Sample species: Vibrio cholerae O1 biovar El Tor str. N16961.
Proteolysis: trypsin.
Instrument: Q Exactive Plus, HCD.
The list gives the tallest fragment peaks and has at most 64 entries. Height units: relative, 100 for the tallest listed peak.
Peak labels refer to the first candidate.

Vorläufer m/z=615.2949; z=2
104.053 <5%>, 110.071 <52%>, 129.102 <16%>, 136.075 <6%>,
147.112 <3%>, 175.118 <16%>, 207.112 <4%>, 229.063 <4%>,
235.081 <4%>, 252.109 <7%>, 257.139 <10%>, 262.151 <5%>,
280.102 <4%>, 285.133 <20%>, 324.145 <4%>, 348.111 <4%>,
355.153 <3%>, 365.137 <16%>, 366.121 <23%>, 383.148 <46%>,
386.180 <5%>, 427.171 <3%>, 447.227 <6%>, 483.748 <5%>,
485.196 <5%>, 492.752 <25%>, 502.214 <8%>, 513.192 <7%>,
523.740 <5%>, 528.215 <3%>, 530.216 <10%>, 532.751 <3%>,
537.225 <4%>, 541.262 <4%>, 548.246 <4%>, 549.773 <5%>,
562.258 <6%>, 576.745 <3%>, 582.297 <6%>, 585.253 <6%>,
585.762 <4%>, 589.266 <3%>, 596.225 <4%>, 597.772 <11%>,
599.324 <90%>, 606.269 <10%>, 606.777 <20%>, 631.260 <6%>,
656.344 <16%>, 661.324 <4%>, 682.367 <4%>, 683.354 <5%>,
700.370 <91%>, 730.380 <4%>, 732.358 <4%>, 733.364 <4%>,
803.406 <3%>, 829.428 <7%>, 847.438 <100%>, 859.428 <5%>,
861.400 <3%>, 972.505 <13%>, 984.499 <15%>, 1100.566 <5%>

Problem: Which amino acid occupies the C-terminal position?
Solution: Residue: arginine (R).

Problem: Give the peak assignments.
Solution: y1 +R (175.118), y5 (599.324), y6 +T (700.370), y7 +F (847.438), y8 +H (984.499), y8(2+) (492.752), y9(2+) +N (549.773), b3 +MNH (383.148), b4 +F (530.216), b5 +T (631.260), y5-17 (582.297), y7-18 (829.428), y8-18(2+) (483.748), y9-17(2+) (541.262), b2-17 (229.063), b3-18 (365.137), b3-17 (366.121), b4-17 (513.192), a3 (355.153), prec-17(2+) (606.777), int(NH) (252.109), int(HF-28) (257.139), int(HF) (285.133), int(HFT) (386.180), imm M (104.053), imm H (110.071)

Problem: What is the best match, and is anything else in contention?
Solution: {"MNHFTPAQQR": 0.99}

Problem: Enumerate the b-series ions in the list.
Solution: b3, b4 and b5.